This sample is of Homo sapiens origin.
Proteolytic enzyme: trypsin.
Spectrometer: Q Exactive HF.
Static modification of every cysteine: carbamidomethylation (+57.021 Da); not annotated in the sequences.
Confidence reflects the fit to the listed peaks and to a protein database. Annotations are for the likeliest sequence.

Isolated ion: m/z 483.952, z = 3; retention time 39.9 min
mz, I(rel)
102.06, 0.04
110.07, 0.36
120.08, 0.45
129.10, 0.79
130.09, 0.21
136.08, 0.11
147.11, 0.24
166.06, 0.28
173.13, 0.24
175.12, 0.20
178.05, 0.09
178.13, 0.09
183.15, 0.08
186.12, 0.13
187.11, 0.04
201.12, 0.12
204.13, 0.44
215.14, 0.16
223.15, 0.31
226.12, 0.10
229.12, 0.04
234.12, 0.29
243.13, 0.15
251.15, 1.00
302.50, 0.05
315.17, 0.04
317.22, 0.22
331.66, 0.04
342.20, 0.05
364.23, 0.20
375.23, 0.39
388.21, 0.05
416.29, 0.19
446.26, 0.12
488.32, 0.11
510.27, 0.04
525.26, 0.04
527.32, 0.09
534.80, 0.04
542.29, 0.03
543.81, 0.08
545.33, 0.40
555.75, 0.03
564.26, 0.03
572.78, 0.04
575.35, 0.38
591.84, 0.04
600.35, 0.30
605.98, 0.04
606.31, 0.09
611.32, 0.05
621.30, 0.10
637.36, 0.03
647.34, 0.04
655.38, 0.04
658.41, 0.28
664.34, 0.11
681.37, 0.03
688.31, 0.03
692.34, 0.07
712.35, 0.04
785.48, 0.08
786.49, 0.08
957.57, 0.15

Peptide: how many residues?
Number of residues: 13.

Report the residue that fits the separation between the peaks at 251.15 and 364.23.
Taking the difference yields 113.08, in agreement with leucine or isoleucine (L/I), residue mass 113.08.

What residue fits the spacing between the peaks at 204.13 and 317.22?
Subtraction gives 113.09, which matches the residue mass of leucine or isoleucine (L/I) (113.08).

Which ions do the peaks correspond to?
147.11 y1
204.13 y2
317.22 y3
416.29 y4
545.33 y5
658.41 y6
957.57 y9
543.81 y10 2+
600.35 y11 2+
446.26 y12 3+
251.15 b2
364.23 b3
664.34 b6
129.10 y1-H2O
130.09 y1-NH3
186.12 y2-H2O
187.11 y2-NH3
534.80 y10-H2O 2+
591.84 y11-NH3 2+
388.21 b7-NH3 2+
223.15 a2
201.12 int Q(deam)V-CO
215.14 int LE-CO
229.12 int Q(deam)V
243.13 int LE
342.20 int LQ(deam)V
102.06 imm. E
110.07 imm. H

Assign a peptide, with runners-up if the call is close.
1. LHLEGNKLQ(deam)VLGK (99%)